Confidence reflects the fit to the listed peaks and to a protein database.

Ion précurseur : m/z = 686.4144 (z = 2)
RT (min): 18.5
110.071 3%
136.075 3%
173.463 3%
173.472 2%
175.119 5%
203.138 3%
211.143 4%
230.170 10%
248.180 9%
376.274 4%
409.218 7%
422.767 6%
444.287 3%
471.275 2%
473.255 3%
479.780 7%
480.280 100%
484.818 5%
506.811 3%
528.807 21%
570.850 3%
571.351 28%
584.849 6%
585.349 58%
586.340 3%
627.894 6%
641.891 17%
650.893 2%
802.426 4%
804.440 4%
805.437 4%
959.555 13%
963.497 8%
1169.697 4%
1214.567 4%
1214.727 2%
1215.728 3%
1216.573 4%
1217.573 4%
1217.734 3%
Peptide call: (tmt)-K(tmt)QEDPLIA
P(correct): 90%
Modified residues: a TMT 6/10/11-plex tag on the N-terminus and a TMT 6/10/11-plex tag on K1 | Elemental formula: C56[13C]8H108N12[15N]2O18 | Monoisotopic mass: 1370.8175 Da | Precursor mass error: -2.4 ppm | Share of listed intensity explained: 61% | Backbone bonds with an ion: 4 of 7 | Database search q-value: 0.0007 | Protein: Translation initiation factor eIF2B subunit delta (CTHT_0028980, G0S811) | Residues: 459-466 | Taxon: Chaetomium thermophilum | Order taken from the database: K1-D4
Peak labels: {"y2": 203.138, "internal PL": 211.143, "whole tag": 230.170, "b4-H2O 2+": 471.275, "b4 2+": 480.280, "b5 2+": 528.807, "b6 2+": 585.349, "b7 2+": 641.891, "b4": 959.555, "b6": 1169.697}
Apparently also in the isolation window: (tmt)-GGEIVYDAYR/2 at m/z 686.36, with y1 175.119, y3 409.218, b3 473.255, b4 586.340, b7 963.497

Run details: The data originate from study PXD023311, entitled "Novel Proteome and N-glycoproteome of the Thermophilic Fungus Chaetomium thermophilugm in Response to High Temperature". The biological material was derived from Thermochaetoides thermophila. enzyme=trypsin. Measured on Q Exactive Plus (HCD).